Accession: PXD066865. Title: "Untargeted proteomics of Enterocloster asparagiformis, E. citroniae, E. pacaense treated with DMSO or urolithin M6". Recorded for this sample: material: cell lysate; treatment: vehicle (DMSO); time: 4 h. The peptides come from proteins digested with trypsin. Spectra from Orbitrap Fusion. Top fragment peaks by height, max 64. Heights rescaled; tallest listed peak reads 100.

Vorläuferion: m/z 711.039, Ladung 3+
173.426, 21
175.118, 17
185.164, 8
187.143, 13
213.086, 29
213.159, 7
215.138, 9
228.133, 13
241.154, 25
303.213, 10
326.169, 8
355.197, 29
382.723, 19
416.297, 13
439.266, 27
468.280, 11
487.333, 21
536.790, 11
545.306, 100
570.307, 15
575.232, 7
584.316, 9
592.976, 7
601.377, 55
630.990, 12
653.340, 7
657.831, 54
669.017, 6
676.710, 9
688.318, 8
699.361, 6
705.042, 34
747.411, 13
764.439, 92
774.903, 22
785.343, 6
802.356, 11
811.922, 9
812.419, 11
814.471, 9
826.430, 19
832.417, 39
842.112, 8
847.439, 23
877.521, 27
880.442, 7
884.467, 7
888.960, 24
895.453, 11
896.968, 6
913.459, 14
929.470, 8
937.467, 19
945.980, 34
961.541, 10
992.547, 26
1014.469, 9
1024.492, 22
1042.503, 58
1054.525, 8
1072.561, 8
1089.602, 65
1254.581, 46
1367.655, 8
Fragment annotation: 175.118 y1 +R | 303.213 y2 +K | 416.297 y3 +I | 487.333 y4 +A | 601.377 y5 +N | 764.439 y6 +Y | 382.723 y6²⁺ | 877.521 y7 +I | 439.266 y7²⁺ | 992.547 y8 +D | 1089.602 y9 +P | 545.306 y9²⁺ | 653.340 y11²⁺ +SE | 774.903 y13²⁺ +KD | 832.417 y14²⁺ +D | 888.960 y15²⁺ +L | 592.976 y15³⁺ | 945.980 y16²⁺ +N | 630.990 y16³⁺ | 241.154 b2 +(+27.99)-VI | 355.197 b3 +N | 468.280 b4 +L | 826.430 b7 +DKD | 913.459 b8 +S | 1042.503 b9 +E | 1254.581 b11 +PD | 1367.655 b12 +I | 747.411 y6-NH3 | 536.790 y9-NH3²⁺ | 880.442 y15-NH3²⁺ | 937.467 y16-NH3²⁺ | 895.453 b8-H2O | 1024.492 b9-H2O | 213.159 a2 | 213.086 PD internal | 228.133 IN internal | 326.169 PDI internal
Best hit: (+27.99)-VINLDKDSEPDIYNAIKR
Conf.: high, 85%
Competing matches: anything else, very low, 15%
PTMs: formylation on the N-terminus; Chemical formula: C93H151N25O32; Theoretical neutral mass: 2130.0957 Da; Backbone bonds with an ion: 15 of 17; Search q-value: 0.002; Precursor neutral mass: 2130.095 Da; Order not fixed by the main ion series: V1-I2, K6-D7